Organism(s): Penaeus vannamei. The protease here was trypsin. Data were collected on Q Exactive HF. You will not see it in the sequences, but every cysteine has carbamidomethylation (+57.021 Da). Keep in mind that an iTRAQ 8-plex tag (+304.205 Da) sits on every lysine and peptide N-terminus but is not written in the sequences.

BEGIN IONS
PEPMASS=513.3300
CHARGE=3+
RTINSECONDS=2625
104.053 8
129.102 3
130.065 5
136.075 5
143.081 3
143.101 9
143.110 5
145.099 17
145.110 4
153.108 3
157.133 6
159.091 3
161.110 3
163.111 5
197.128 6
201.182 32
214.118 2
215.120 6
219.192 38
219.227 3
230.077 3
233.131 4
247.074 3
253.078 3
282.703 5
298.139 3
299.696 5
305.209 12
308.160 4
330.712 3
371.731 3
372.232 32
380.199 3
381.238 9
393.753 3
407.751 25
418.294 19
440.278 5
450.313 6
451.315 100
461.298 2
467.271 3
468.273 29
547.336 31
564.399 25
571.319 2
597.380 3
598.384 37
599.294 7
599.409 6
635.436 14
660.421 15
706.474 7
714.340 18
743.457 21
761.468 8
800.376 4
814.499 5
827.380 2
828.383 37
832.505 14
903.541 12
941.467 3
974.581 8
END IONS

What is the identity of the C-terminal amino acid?
The residue is lysine (K).

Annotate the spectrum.
  451.315 y1 +K
  564.399 y2 +I
  282.703 y2++
  635.436 y3 +A
  706.474 y4 +A
  418.294 b1 +L
  547.336 b2 +E
  660.421 b3 +L
  761.468 b4 +T
  832.505 b5 +A
  903.541 b6 +A
  974.581 b7 +A
  743.457 b4-H2O
  814.499 b5-H2O
  214.118 internal AAA
  305.209 whole tag

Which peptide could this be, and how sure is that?
LELTAAAIK - 0.99

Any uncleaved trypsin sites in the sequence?
None present.